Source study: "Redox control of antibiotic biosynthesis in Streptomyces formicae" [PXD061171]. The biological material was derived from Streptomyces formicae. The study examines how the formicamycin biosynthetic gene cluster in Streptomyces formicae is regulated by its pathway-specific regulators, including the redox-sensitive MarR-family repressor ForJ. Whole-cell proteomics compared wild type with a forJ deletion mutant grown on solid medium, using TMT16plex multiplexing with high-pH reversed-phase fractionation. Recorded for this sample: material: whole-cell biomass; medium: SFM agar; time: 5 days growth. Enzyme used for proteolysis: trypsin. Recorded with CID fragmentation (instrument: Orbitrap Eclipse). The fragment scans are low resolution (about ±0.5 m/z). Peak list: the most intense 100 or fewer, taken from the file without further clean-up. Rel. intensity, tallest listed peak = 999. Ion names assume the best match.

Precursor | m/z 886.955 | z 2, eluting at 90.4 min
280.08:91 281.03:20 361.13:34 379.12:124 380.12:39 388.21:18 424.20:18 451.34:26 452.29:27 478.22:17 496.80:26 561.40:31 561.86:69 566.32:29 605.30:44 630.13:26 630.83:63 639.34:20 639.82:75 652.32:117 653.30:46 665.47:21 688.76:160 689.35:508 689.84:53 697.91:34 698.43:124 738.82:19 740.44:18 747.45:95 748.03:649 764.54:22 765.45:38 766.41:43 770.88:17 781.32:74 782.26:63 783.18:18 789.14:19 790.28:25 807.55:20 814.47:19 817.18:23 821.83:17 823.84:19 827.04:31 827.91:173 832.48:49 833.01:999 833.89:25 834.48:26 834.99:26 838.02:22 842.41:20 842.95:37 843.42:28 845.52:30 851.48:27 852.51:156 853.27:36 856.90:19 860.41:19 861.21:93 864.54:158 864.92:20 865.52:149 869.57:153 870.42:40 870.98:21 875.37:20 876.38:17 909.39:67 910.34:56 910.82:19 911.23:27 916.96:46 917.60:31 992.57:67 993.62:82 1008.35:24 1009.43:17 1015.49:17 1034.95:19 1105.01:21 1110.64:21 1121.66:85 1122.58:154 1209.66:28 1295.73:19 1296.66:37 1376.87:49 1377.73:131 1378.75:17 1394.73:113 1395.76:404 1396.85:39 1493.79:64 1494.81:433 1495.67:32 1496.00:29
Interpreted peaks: b5 864.54, y8 852.51, b11-NH3 1377.73, y3 379.12, y6 or b3 652.32, b11 1394.73, b4-H2O 747.45, y2 280.08, b8 1121.66, y7 781.32, b7 992.57, y9 909.39, b12 1493.79, b11-H2O 1376.87, y3 13C 380.12, b4 765.45, y3-H2O 361.13, b1 452.29, b10 1295.73, y4 478.22, b11-NH3 13C 1378.75
Sequence: (+304.21)-FAELVGAESSVVC(+57.02)T
Posterior probability: 90%
Modifications: a TMTpro tag on the N-terminus and carbamidomethylation on C13 | Monoisotopic mass: 1771.8987 Da | Intensity explained: 21% | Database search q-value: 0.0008 | Protein match: Probable subtilase-type protease inhibitor (sti, A0A291Q0S2) | Residues: 90-103 | Neutral mass: 1771.895 Da | Residues the ladder does not order: A2-L4, C13-T14